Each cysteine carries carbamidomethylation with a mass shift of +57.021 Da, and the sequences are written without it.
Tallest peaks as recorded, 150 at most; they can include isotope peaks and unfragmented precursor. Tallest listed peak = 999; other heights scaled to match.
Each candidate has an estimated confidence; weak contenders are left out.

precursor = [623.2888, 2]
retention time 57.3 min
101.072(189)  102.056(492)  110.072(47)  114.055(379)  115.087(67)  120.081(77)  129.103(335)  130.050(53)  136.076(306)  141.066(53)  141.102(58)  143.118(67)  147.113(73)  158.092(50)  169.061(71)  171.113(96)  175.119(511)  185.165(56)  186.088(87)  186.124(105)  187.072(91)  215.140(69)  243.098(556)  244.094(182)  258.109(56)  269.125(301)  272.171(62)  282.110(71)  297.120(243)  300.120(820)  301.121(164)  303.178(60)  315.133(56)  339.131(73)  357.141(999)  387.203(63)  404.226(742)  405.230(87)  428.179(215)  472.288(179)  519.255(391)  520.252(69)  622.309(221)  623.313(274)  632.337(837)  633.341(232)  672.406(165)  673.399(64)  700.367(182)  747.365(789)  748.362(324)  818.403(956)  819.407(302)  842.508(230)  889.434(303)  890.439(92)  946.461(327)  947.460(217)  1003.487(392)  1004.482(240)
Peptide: (ac)-AEGGAADLDTQR
Probability: 0.99
Lower-ranked matches: none close
Modifications: acetylation on the N-terminus | Formula: C49H80N16O22 | Monoisotopic mass: 1244.5633 Da | Mass error: -0.2 ppm | Source protein: Ubiquitin carboxyl-terminal hydrolase 15 (USP15, Q9Y4E8) | Protein's organism: Homo sapiens | Precursor neutral mass: 1244.563 Da | Residues whose order the peaks leave open: none
Matched peaks:
- Imm-Q, 101.07
- Imm-E, 102.06
- b1, 114.06
- y1-NH3, 158.09
- internal EG-H2O, 169.06
- y1, 175.12
- internal GGA, 186.09
- internal EG, 187.07
- b2, 243.10
- internal EGG, 244.09
- internal AAD, 258.11
- b3-H2O, 282.11
- b3, 300.12
- b3 13C, 301.12
- y2, 303.18
- internal EGGA, 315.13
- b4-H2O, 339.13
- b4, 357.14
- y3-NH3, 387.20
- y3, 404.23
- y3 13C, 405.23
- b5, 428.18
- y4, 519.26
- y5, 632.34
- y5 13C, 633.34
- y6, 747.37
- y6 13C, 748.36
- y7, 818.40
- y7 13C, 819.41
- y8, 889.43
- y8 13C, 890.44
- y9, 946.46
- y9 13C, 947.46
- y10, 1003.49
- y10 13C, 1004.48

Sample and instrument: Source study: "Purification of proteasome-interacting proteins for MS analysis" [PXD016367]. Sample species: Homo sapiens. The digest was prepared with trypsin. MS/MS on Q Exactive, fragmentation by HCD.